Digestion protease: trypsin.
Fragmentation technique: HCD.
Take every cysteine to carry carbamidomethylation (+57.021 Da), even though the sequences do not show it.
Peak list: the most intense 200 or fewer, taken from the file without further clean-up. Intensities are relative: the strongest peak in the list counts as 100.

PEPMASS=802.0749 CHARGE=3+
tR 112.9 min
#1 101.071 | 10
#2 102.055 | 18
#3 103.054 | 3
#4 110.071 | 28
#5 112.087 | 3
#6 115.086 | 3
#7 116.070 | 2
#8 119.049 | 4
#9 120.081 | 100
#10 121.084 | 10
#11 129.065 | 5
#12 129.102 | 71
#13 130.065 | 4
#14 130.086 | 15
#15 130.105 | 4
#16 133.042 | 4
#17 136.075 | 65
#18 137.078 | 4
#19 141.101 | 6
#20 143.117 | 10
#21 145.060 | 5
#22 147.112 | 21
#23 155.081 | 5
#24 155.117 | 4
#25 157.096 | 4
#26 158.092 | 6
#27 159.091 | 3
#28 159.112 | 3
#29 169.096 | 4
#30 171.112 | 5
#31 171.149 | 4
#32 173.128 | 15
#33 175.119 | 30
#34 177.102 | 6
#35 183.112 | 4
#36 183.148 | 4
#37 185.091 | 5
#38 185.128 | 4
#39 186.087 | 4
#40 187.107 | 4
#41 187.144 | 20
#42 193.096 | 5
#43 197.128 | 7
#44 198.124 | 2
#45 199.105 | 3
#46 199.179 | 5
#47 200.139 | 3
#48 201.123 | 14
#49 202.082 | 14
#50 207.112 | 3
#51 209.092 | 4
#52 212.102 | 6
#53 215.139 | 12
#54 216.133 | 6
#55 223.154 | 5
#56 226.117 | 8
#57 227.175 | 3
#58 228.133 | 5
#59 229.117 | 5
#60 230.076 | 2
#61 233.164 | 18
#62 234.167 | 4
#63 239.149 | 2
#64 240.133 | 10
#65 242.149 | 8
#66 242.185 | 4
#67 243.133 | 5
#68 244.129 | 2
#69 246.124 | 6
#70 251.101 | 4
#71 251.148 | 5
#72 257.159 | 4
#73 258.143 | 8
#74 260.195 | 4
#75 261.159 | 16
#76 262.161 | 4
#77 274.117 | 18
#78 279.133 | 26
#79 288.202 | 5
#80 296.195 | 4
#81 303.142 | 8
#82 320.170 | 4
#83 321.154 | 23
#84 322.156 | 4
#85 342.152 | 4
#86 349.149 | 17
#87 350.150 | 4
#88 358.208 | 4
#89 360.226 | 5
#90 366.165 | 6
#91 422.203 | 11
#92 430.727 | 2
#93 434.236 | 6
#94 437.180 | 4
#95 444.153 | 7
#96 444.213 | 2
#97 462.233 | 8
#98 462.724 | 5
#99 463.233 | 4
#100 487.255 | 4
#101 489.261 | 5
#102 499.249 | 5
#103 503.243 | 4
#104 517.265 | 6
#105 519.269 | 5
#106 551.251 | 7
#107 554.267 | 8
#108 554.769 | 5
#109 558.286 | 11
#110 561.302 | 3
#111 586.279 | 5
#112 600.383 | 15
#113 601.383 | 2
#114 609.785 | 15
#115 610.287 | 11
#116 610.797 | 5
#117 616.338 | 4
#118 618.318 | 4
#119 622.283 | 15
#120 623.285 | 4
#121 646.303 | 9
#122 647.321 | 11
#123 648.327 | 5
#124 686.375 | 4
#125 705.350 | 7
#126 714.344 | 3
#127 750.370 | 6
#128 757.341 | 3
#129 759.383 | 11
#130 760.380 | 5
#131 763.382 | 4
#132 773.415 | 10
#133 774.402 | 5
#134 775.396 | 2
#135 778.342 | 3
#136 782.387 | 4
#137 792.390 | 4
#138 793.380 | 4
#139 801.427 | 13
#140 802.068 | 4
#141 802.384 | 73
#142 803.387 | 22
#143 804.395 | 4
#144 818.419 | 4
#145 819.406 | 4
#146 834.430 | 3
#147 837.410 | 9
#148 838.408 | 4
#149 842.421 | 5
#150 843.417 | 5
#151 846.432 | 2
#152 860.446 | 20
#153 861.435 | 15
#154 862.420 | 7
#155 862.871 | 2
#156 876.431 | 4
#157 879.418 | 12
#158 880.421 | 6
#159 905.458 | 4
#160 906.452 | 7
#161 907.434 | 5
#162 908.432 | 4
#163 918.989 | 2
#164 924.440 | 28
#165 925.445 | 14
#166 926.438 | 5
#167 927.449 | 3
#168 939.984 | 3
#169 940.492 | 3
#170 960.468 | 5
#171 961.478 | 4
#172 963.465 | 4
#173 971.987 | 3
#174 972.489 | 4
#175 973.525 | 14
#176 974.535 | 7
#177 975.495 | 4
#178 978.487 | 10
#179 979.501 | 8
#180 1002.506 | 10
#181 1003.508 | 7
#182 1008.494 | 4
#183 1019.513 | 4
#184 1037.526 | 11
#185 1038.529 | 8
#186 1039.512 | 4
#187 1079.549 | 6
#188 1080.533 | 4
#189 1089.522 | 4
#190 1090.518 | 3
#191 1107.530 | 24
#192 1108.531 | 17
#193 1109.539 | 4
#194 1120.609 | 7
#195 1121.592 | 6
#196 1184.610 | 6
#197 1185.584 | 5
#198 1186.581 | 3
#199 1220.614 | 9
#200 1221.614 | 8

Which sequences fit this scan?
SGGFIKDSSVELFLSSKAEM[Oxidation]QK
Match confidence: firm
Competing matches: -

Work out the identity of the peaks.
imm F	120.081
y(1)-H2O	129.102
y(8)	924.440
b(11)	1107.530
a(4)	321.154
y(1)	147.112
y(8)-CH4SO	860.446
imm E	102.055
b(11) iso1	1108.531
b(4)	349.149
y(1)-NH3	130.086
y(5)	622.283
y(8) iso1	925.445
y(9)-CH4SO	973.525
b(3)	202.082
b(9)	879.418
y(9)	1037.526
y(3)	422.203
y(5)-CH4SO	558.286
b(10)	978.487
imm Q	101.071
imm F iso1	121.084
y(7)-CH4SO	773.415
b(12)	1220.614
y(7)	837.410
y(9) iso1	1038.529
b(11)++	554.267
b(5)	462.233
y(2)-NH3	258.143
b(12) iso1	1221.614
y(9)-CH4SO iso1	974.535
y(4)	551.251
b(7)	705.350
a(5)	434.236
y(6)	750.370
b(9) iso1	880.421
b(2)	145.060
b(11)++ iso1	554.769
y(8)++	462.724
y(9)++	519.269
b(10)-H2O	960.468
b(8)	792.390
b(11)-H2O	1089.522
y(17)++ iso1	972.489
y(1)-H2O iso1	130.105
a(4) iso1	322.156
b(11) iso2	1109.539
y(3)-CH4SO	358.208
y(9)-H2O	1019.513
b(4) iso1	350.150
y(7) iso1	838.408
b(5) iso1	463.233
y(2)-H2O	257.159
b(10)-H2O iso1	961.478
y(5) iso1	623.285
y(7)-H2O	819.406
prec+++	802.068
y(17)-CH4SO++ iso1	940.492
b(11)-H2O iso1	1090.518
y(17)++	971.987
y(17)-CH4SO++	939.984
b(15)-H2O++	775.396
y(8)-CH4SO++	430.727

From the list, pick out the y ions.
y1, y3, y4, y5, y6, y7, y8, y9 and y17.